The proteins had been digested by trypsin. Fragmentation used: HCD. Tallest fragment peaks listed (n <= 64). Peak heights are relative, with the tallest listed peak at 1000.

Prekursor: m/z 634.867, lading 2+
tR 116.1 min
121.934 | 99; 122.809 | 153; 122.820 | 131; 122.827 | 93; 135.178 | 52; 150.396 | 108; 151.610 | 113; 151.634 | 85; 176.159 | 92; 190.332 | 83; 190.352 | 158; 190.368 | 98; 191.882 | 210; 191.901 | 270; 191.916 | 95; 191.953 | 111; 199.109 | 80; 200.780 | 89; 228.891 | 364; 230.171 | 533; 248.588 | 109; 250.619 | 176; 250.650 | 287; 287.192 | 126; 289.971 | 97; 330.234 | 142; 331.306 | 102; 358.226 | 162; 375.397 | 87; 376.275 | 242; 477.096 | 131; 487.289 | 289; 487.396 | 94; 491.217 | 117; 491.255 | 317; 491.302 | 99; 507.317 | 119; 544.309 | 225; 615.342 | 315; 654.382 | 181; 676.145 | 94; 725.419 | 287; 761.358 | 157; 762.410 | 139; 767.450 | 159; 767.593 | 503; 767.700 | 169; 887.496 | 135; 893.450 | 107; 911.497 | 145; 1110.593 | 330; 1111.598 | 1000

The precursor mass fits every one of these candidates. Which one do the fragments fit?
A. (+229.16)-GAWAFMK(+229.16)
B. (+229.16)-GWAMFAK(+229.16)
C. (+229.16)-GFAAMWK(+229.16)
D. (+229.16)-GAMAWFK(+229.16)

A, i.e. (+229.16)-GAWAFMK(+229.16).

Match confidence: 99%
Fragment assignments:
m/z 230.17: tag ion
m/z 615.34: b4
m/z 725.42: y4
m/z 376.28: y1
m/z 544.31: b3
m/z 654.38: y3
m/z 358.23: b2
m/z 911.50: y5
m/z 330.23: a2
m/z 762.41: b5
m/z 287.19: b1
m/z 507.32: y2
m/z 893.45: b6